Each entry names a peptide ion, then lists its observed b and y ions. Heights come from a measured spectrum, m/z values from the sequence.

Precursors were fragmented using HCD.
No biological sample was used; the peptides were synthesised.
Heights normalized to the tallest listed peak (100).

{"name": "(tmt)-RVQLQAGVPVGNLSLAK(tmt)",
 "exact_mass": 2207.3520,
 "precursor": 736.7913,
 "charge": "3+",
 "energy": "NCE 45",
 "masses": [193.639,307.203,363.745,376.276,386.271,427.774,447.313,463.293,485.340,491.803,541.338,560.397,589.864,613.398,639.398,647.429,667.909,724.930,726.482,760.513,854.541,874.556,925.578,931.577,982.600,1030.646,1081.668,1127.699,1334.811,1448.854],
 "heights": [2,9,7,62,20,62,80,32,7,100,26,35,6,9,2,62,2,2,14,13,14,5,11,17,69,5,23,5,2,3],
 "ann": ["b1 2+","b3 2+","b4 2+","y1","b1","b5 2+","y2","b6 2+","b2","b7 2+","b8 2+","y3","b9 2+","b3","b10 2+","y4","b11 2+","b12 2+","b4","y5","b5","y6","b6","y7","b7","y8","b8","y9","b11","b12"]}

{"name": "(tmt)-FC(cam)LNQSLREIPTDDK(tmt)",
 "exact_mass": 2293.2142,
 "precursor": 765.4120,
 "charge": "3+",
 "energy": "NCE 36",
 "masses": [376.276,377.239,402.719,491.303,537.269,601.833,606.330,624.840,650.353,658.375,689.361,701.891,707.377,745.903,764.396,765.920,794.429,804.430,822.941,844.953,879.483,892.455,902.467,917.514,959.499,959.980,979.487,1046.557,1092.571,1377.715,1490.799],
 "heights": [92,20,16,62,19,3,13,19,14,6,36,6,12,22,16,68,3,100,8,3,11,16,73,15,31,78,16,13,9,2,7],
 "ann": ["y1","b1","y5 2+","y2","b2","y8 2+","y3","b8 2+","b3","y9 2+","b9 2+","y10 2+","y4","b10 2+","b4","y11 2+","b11 2+","y5","y12 2+","b12 2+","y13 2+","b5","b13 2+","y6","y14 2+","b14 2+","b6","y7","b7","b9","b10"]}

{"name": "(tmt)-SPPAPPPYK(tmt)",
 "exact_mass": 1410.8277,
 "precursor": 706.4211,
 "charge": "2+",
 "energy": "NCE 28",
 "masses": [317.202,367.226,376.276,414.255,415.752,451.271,499.797,539.339,548.324,582.345,636.392,679.398,733.445,830.497,901.534,998.587,1036.567,1095.640],
 "heights": [52,10,8,2,28,2,2,2,100,37,17,2,32,76,9,8,2,30],
 "ann": ["b1","y4 2+","y1","b2","y5 2+","y6 2+","y7 2+","y2","y8 2+","b4","y3","b5","y4","y5","y6","y7","b8","y8"]}

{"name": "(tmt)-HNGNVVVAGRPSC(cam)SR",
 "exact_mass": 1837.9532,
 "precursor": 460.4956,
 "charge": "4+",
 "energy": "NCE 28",
 "masses": [175.119,184.118,241.140,269.650,326.672,330.503,367.229,376.206,410.198,425.740,445.717,481.272,495.251,538.294,544.785,594.319,606.266,651.341,652.336,679.852,751.405,850.473],
 "heights": [1,1,8,15,45,2,8,26,7,4,33,2,100,3,69,15,6,7,17,2,7,2],
 "ann": ["y1","b1 2+","b2 2+","b3 2+","b4 2+","y9 3+","b1","b5 2+","y7 2+","b6 2+","y8 2+","b2","y9 2+","b3","y10 2+","y11 2+","y5","y12 2+","b4","y13 2+","b5","b6"]}

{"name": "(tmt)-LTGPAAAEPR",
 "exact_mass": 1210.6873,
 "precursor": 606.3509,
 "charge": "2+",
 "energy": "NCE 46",
 "masses": [175.119,272.172,343.254,401.214,444.302,472.251,501.323,543.289,598.376,614.326,669.413,711.378,740.450,768.400,811.488,869.448,940.530],
 "heights": [47,100,25,1,14,3,28,3,3,2,29,4,21,6,7,7,2],
 "ann": ["y1","y2","b1","y3","b2","y4","b3","y5","b4","y6","b5","y7","b6","y8","b7","y9","b8"]}

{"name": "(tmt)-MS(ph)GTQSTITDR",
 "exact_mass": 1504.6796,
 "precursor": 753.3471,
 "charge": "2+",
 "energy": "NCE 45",
 "masses": [175.119,290.146,361.211,391.194,504.278,605.325,692.357,978.485],
 "heights": [100,7,24,6,6,6,6,6],
 "ann": ["y1","y2","b1","y3","y4","y5","y6","y9"]}

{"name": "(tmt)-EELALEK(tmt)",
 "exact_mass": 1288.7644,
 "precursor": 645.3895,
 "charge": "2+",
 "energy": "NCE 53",
 "masses": [359.213,376.276,488.255,505.318,601.339,618.402,672.377,689.440,785.461],
 "heights": [74,24,100,9,39,4,21,3,2],
 "ann": ["b1","y1","b2","y2","b3","y3","b4","y4","b5"]}

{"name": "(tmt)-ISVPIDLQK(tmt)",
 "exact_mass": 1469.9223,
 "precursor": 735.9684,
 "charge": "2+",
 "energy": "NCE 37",
 "masses": [343.254,376.276,430.286,471.795,504.334,529.355,617.418,626.407,732.445,739.492,845.529,854.518,942.582,967.603,1041.651,1095.661,1128.683],
 "heights": [44,36,100,2,22,62,55,4,23,6,5,31,96,5,8,4,24],
 "ann": ["b1","y1","b2","y6 2+","y2","b3","y3","b4","y4","b5","y5","b6","y6","b7","y7","b8","y8"]}

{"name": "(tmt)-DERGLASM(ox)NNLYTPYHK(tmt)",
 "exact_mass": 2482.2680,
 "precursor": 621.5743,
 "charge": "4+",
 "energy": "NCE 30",
 "masses": [257.171,315.674,338.703,345.197,376.276,387.229,400.727,436.245,437.753,474.240,479.761,513.335,519.284,553.279,610.301,630.341,667.322,676.398,689.869,703.340,713.700,723.864,773.451,805.396,806.903,842.422,855.920,874.498,904.446,985.978,1037.562],
 "heights": [64,3,12,19,51,94,1,4,28,2,4,66,4,9,13,1,71,24,1,3,7,84,100,53,6,6,55,21,2,11,8],
 "ann": ["y2 2+","b3 2+","y3 2+","b1","y1","y4 2+","b5 2+","b6 2+","y5 2+","b2","b7 2+","y2","y6 2+","b8 2+","b9 2+","b3","b10 2+","y3","y9 2+","b16 3+","y16 3+","b11 2+","y4","b12 2+","y11 2+","y12 2+","b13 2+","y5","b14 2+","b15 2+","y6"]}

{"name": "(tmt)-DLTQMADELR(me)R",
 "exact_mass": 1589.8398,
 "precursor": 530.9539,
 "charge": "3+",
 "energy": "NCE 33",
 "masses": [175.119,229.664,294.185,345.197,345.236,351.698,387.217,452.737,458.281,559.329,567.290,587.362,623.832,687.387,702.389,708.871,773.426,818.428,889.465,1004.492,1133.535,1246.619],
 "heights": [38,28,100,13,2,7,6,7,14,23,6,4,21,44,6,30,6,10,4,29,9,2],
 "ann": ["y1","y3 2+","y4 2+","b1","y2","y5 2+","y6 2+","y7 2+","b2","b3","y9 2+","y4","y10 2+","b4","y5","b10 2+","y6","b5","b6","b7","b8","b9"]}

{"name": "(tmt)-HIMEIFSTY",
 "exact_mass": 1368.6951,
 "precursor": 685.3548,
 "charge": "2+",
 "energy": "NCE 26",
 "masses": [182.081,283.129,367.229,370.161,370.702,427.244,480.313,500.778,517.229,544.294,594.818,611.354,740.396,853.480,1000.549,1087.581,1188.628],
 "heights": [16,35,4,9,44,79,9,28,6,17,2,12,66,100,73,35,2],
 "ann": ["y1","y2","b1","y3","b4 2+","b5 2+","b2","b6 2+","y4","b7 2+","b8 2+","b3","b4","b5","b6","b7","b8"]}

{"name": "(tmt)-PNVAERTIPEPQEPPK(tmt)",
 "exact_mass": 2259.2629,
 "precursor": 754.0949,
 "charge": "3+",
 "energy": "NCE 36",
 "masses": [285.694,376.276,441.266,448.761,462.771,473.328,499.285,540.334,555.827,570.381,575.819,604.353,611.371,668.875,699.424,717.401,740.414,760.935,781.430,827.482,845.952,860.975,894.478,910.509,924.535,967.531,1053.578,1110.647,1150.631,1336.742,1690.896],
 "heights": [15,71,4,5,13,27,7,7,8,100,2,4,10,41,12,7,13,8,16,3,42,6,7,5,32,4,66,9,13,13,7],
 "ann": ["y3 2+","y1","b2","b6 2+","y6 2+","y2","b7 2+","b3","b8 2+","y3","y8 2+","b9 2+","b4","b10 2+","y4","b11 2+","b5","y11 2+","b12 2+","y5","b13 2+","y13 2+","b14 2+","y14 2+","y6","y15 2+","y7","b8","y8","b10","b13"]}

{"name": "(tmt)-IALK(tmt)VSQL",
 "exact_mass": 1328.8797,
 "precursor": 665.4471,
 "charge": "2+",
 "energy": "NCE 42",
 "masses": [132.102,260.160,343.254,347.193,414.291,442.820,492.355,527.375,535.871,599.900,803.519,884.633,916.603,983.702,987.640,1070.734],
 "heights": [1,2,100,2,91,78,30,48,31,15,17,5,13,1,28,1],
 "ann": ["y1","y2","b1","y3","b2","b4 2+","b5 2+","b3","b6 2+","b7 2+","y5","b4","y6","b5","y7","b6"]}